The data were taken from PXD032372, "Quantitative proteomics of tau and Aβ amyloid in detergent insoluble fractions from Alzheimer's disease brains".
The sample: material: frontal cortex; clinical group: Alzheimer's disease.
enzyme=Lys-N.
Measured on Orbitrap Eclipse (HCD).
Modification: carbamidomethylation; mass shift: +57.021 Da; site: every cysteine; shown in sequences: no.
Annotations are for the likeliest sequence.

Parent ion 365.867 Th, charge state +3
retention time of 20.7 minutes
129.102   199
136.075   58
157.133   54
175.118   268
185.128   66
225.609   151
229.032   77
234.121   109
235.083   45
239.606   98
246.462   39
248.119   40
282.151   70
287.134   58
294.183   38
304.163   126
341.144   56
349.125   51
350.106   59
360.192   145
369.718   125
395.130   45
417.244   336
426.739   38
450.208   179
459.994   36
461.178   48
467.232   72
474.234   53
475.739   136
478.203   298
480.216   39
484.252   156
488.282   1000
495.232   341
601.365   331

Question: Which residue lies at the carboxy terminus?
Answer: R (arginine).

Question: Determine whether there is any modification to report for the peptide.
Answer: Modifications to report: none.

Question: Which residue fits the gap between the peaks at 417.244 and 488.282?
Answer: Between the peaks lies a gap of 71.038, matching alanine (A), for which the residue mass is 71.037.

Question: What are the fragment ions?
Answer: y(1) (175.12), y(2) (304.16), y(3) (417.24), y(4) (488.28), y(5) (601.37), y(6)++ (369.72), y(7)++ (426.74), y(8)++ (484.25), b(4) (495.23), b(4)++ (248.12), y(2)-NH3 (287.13), y(8)-NH3++ (475.74), b(3)-NH3 (341.14), b(4)-NH3 (478.20), b(4)-NH3++ (239.61), p-NH3+++ (360.19), int(LA-CO) (157.13), int(LA) (185.13)

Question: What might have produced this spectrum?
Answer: KDNHLAIER
P(correct): 0.99